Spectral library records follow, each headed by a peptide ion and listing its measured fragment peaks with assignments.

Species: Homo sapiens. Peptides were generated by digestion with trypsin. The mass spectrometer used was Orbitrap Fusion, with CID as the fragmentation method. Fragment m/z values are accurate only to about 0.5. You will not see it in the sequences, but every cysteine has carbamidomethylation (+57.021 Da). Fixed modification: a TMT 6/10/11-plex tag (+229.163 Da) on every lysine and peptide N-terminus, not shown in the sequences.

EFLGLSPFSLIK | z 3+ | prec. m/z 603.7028
322.16 <3> 376.25 <40> [y1] 377.29 <10> [y1 isotope] 438.91 <3> [b6++] 458.33 <3> [y6-H2O++]
467.47 <13> [y6++] 477.33 <7> 478.35 <6> 487.46 <3> [b7++] 489.33 <50> [y2]
490.39 <13> [y2 isotope] 506.65 <3> 507.52 <6> 511.00 <3> [y7++] 515.99 <4>
547.19 <3> 560.60 <5> 561.39 <8> 572.87 <19> 590.46 <3>
591.95 <16> 595.47 <7> [b9-H2O++] 597.82 <24> [precursor-H2O+++] 652.14 <100> [b10-H2O++ or y10++] 661.11 <31> [b10++]
665.40 <5> 666.54 <10> 667.33 <5> 668.01 <3> 717.74 <100> [b11++]
743.86 <3> 744.77 <8> 781.19 <5> 781.99 <6> 789.44 <8> [b5]
790.73 <7> 826.33 <4> 876.53 <10> [b6] 877.40 <6> [b6 isotope] 1189.69 <3> [b9-H2O]
Confidence: almost certain

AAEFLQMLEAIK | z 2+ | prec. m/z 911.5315
376.20 <100> [y1] 489.14 <50> 501.08 <53> 560.36 <66> [y3] 648.38 <48> [b4]
689.25 <29> [y4] 761.33 <32> [b5] 795.55 <28> 802.47 <59> [y5] 863.12 <31>
879.97 <33> 881.90 <48> 887.43 <51> 889.45 <81> [b6] 890.22 <49>
891.37 <69> 892.96 <37> 895.56 <62> 896.37 <51> 896.99 <55>
897.72 <28> 900.41 <51> 933.39 <43> [y6] 955.47 <28> 1016.41 <29>
1020.47 <86> [b7] 1037.10 <41> 1061.88 <37> 1133.55 <41> [b8] 1150.49 <98>
1151.13 <33> 1152.15 <40> 1174.80 <43> [y8] 1228.21 <28> 1262.65 <75> [b9]
1321.87 <45> [y9] 1333.66 <69> [b10] 1446.79 <65> [b11] 1521.98 <31> [y11] 1665.13 <53>
Confidence: almost certain

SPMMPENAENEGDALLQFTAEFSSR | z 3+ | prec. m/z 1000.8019
349.22 <18> [y3] 496.20 <32> [y4] 545.17 <19> [b3] 625.22 <45> [y5] 676.63 <100>
696.34 <56> [y6] 730.46 <22> [b11++] 797.31 <37> [y7] 843.49 <16> 851.84 <65> [b14++]
852.57 <49> 900.02 <14> 908.36 <47> [b15++] 909.11 <51> 944.47 <55> [y8]
945.41 <22> [y8 isotope] 965.29 <66> [b16++] 989.09 <30> 1072.57 <60> [y9] 1073.68 <28> [y9 isotope]
1087.65 <16> 1102.58 <77> [b18++] 1103.18 <61> 1103.81 <15> 1144.53 <32>
1153.01 <26> [b19++] 1153.71 <36> 1179.61 <66> [b20-H2O++] 1180.35 <74> 1185.53 <54> [y10]
1186.61 <23> [y10 isotope] 1216.54 <23> [b9] 1244.79 <15> 1253.53 <70> [b21++] 1298.61 <15> [y11]
1326.58 <27> [b22++] 1327.24 <25> 1361.95 <13> 1370.14 <15> [b23++] 1370.84 <30>
Confidence: almost certain

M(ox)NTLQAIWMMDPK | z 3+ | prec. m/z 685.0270
237.30 <5> [y2++] 378.22 <4> 453.08 <2> [b6++] 473.28 <41> [y2] 474.17 <7>
489.25 <2> 509.12 <5> [b7++] 547.02 <2> 564.17 <12> [a3] 565.17 <3>
588.35 <6> [y3] 591.91 <2> 602.07 <8> [y8-H2O++ or b8++] 602.71 <4> 655.22 <6>
664.91 <5> 667.06 <2> 667.81 <27> [b9++] 668.83 <100> 669.44 <63>
697.98 <7> 705.20 <2> [b4] 719.35 <3> [y4] 733.29 <19> [b10++] 741.09 <10>
744.57 <3> 745.74 <3> 787.42 <2> 791.21 <7> [b11++] 850.70 <2>
876.73 <2> 877.79 <2> 896.37 <2> 904.15 <2> 909.36 <2>
1017.60 <12> [b7] 1018.51 <5> 1203.52 <5> 1580.60 <10> [b11] 1581.77 <10> [b11 isotope]
Confidence: almost certain